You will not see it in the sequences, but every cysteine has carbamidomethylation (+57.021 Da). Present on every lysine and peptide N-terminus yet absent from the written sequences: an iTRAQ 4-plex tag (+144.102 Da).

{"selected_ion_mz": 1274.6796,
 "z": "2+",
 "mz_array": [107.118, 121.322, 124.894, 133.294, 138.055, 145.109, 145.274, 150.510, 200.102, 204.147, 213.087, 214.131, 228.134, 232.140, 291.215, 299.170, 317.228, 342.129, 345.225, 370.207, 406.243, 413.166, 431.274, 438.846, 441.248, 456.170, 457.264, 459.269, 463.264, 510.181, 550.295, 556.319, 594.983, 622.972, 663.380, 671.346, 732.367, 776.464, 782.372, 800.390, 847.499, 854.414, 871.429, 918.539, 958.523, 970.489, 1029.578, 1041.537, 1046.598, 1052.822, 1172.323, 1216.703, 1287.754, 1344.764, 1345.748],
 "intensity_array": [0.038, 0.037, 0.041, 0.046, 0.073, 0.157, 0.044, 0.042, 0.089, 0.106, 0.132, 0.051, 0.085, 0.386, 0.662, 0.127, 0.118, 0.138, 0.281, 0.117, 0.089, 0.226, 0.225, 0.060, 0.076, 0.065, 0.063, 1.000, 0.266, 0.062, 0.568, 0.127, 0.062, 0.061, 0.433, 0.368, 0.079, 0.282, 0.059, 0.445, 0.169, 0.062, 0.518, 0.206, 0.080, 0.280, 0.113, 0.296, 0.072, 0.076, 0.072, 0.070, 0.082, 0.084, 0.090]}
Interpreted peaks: 145.109 -> cleaved tag; 200.102 -> int QA; 204.147 -> a1; 213.087 -> int PD; 228.134 -> int IN; 232.140 -> b1; 291.215 -> y1; 299.170 -> int AVQ; 317.228 -> a2; 342.129 -> int PDE; 345.225 -> b2; 370.207 -> int AAVQ; 406.243 -> y2; 413.166 -> int PDEA; 431.274 -> a3; 456.170 -> int NPDE; 459.269 -> b3; 463.264 -> y3; 550.295 -> y4; 556.319 -> b4; 663.380 -> y5; 671.346 -> b5; 776.464 -> y6; 782.372 -> b6-18; 800.390 -> b6; 847.499 -> y7; 871.429 -> b7; 918.539 -> y8; 970.489 -> b8; 1029.578 -> y9-17; 1041.537 -> b9; 1046.598 -> y9; 1216.703 -> y11; 1287.754 -> y12; 1344.764 -> y13
Rank 1: SINPDEAVAYGAAVQAAILSGDK [99%]
Calculated mass: 2547.3424 Da
Mass error: +0.9 ppm
Share of listed intensity explained: 87%
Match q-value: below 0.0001
Taxon: Mus musculus
Order taken from the database: A13-V14

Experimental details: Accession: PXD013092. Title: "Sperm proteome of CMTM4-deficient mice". The sample derives from Mus musculus. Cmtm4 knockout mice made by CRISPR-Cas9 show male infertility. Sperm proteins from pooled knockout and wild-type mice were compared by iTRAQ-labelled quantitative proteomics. Conditions of this sample: material: sperm; itraq mix: Cmtm4 knockout and wild type. Proteins were cut into peptides with trypsin. Note that the instrument was Q Exactive.